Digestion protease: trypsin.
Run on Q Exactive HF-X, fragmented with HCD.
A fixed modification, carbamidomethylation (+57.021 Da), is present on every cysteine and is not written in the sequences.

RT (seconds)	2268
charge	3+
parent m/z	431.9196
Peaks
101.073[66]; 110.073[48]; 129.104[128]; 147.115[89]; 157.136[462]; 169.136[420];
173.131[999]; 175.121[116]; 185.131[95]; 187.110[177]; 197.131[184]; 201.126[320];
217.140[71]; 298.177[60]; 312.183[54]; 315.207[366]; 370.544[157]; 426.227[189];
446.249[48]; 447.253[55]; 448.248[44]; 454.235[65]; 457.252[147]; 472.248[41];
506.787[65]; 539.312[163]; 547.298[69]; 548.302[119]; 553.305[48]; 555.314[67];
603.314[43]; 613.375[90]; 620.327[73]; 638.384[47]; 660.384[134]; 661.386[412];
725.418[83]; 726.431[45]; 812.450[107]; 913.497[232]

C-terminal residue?
R, arginine.

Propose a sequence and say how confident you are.
1. AIPVTSSVINHR	99%

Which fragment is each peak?
ion	m/z
y1+	175.12
y2+	312.18
y3+	426.23
y4+	539.31
y5+	638.38
y6+	725.42
y7+	812.45
y8+	913.50
y8++	457.25
y9++	506.79
y10++	555.31
y10+++	370.54
b2+	185.13
y8-H2O++	448.25
a2+	157.14
PVTSS internal	472.25
imm. H	110.07
Probably mixed in: TVITMPAK/2 at m/z 430.76, with y1+ 147.12, b2+ 201.13, y3+ 315.21, y4+ 446.25, y5+ 547.30, y6+ 660.38